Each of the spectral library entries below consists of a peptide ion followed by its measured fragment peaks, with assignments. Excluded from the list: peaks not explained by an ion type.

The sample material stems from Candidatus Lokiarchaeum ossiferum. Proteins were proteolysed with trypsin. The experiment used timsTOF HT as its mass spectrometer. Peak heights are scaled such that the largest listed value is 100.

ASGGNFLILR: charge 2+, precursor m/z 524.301
288.20 8 y2+
401.28 24 y3+
514.37 73 y4+
661.44 60 y5+
775.48 28 y6+
815.47 10 y7-NH3+
832.50 47 y7+
889.53 100 y8+
976.55 25 y9+
Est. probability: 0.99

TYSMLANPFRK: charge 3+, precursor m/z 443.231
274.17 40 y4++
331.19 24 y5++
480.25 20 y8-NH3++
532.29 28 y9++
547.33 95 y4+
661.38 38 y5+
732.41 100 y6+
845.49 17 y7+
Est. probability: 0.99